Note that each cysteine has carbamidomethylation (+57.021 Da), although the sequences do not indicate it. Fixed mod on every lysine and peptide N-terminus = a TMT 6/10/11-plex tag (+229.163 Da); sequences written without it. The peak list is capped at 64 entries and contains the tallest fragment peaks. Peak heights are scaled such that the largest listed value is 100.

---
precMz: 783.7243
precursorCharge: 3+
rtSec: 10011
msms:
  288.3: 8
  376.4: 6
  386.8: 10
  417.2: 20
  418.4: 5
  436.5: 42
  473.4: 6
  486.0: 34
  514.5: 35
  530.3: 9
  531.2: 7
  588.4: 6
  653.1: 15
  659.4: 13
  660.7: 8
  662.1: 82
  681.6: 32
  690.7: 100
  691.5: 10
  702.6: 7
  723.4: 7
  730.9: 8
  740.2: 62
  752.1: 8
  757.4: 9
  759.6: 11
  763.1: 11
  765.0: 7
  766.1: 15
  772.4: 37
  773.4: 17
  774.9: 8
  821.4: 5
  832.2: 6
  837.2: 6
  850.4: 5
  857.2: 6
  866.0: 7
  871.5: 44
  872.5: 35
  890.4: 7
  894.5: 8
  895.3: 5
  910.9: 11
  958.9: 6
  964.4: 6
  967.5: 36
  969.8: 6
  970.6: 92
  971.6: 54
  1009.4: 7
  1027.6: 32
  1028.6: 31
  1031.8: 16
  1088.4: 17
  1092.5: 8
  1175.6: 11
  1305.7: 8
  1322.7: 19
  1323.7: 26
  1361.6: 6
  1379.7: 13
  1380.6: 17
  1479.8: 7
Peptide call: EGDQLVVGPTDDGCFLELR
Estimated confidence: very strong, 99%
Modifications: only the fixed ones
Monoisotopic mass: 2348.1521 Da
Mass error: -0.4 ppm
Bond coverage: 11 of 18
Taxon: Homo sapiens
Measured neutral mass: 2348.151 Da
What each peak is: [(690.7, "y12++"), (970.6, "b7+"), (662.1, "y11++"), (740.2, "y13++"), (971.6, "b7+ isotope"), (871.5, "b6+"), (436.5, "b6++"), (772.4, "b5+"), (514.5, "b8++"), (486.0, "b7++"), (1027.6, "b8+"), (1323.7, "b11-NH3+"), (417.2, "y3+"), (1322.7, "y11+"), (773.4, "b5+ isotope"), (1088.4, "b18++"), (1031.8, "b17++"), (653.1, "y11-H2O++"), (659.4, "b4+"), (1379.7, "y12+"), (910.9, "b15++"), (386.8, "b5++"), (530.3, "y4+"), (894.5, "y7+"), (288.3, "y2+"), (1305.7, "y11-NH3+"), (730.9, "y13-H2O++"), (1009.4, "y8+"), (1361.6, "y12-H2O+"), (895.3, "y7+ isotope"), (418.4, "y3+ isotope")]

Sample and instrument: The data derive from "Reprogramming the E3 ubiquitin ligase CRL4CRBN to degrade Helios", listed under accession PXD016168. Taxonomy: Homo sapiens. Recorded for this sample: run type: fraction series; strain: Jurkat; material: cells; health: T-cell acute lymphoblastic leukemia cell line; time: 4 hours; tmt channels: vehicle (DMSO) x3, ALV1 1 µM, ALV2 1 µM; fraction: 10. Protease: trypsin. The instrument in this experiment was Orbitrap Fusion Lumos; ions were fragmented by CID. MS2 resolution: low (0.5 m/z tolerance).